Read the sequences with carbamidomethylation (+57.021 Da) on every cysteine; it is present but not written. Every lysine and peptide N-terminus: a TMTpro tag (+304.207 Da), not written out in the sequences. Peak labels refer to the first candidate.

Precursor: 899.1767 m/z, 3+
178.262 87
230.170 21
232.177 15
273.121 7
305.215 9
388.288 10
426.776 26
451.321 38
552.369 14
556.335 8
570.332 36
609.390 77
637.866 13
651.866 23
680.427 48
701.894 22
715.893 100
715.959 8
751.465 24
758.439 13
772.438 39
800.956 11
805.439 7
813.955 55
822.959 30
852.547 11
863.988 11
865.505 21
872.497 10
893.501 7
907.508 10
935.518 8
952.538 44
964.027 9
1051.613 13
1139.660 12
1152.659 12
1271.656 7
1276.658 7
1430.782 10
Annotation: 451.321 = y1, 552.369 = y2, 609.390 = y3, 680.427 = y4, 751.465 = y5, 865.505 = y6, 952.538 = y7, 1051.613 = y8, 1152.659 = y9, 852.547 = b2, 426.776 = b2²⁺, 1139.660 = b5, 570.332 = b5²⁺, 651.866 = b6²⁺, 1430.782 = b7, 715.893 = b7²⁺, 772.438 = b8²⁺, 822.959 = b9²⁺, 872.497 = b10²⁺, 935.518 = y7-NH3, 813.955 = b9-H2O²⁺, 863.988 = b10-NH3²⁺, 964.027 = b12-H2O²⁺, 893.501 = prec-NH3³⁺, 273.121 = int SNA, 305.215 = tag ion
Best candidate: KDTGEYQLTVSNAAGTK (99%)
Chemical formula: C99[13C]21H198N24[15N]6O38
Monoisotopic mass: 2694.5010 Da
Error: +2.7 ppm
Backbone bonds with an ion: 13 of 16
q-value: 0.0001
Source protein: Titin (Ttn, A2ASS6)
Species: Mus musculus

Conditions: The sample was prepared from Mus musculus. Experimental condition: material: heart. The protein sample was treated with trypsin for digestion. Instrument = Orbitrap Fusion Lumos; fragmentation = HCD.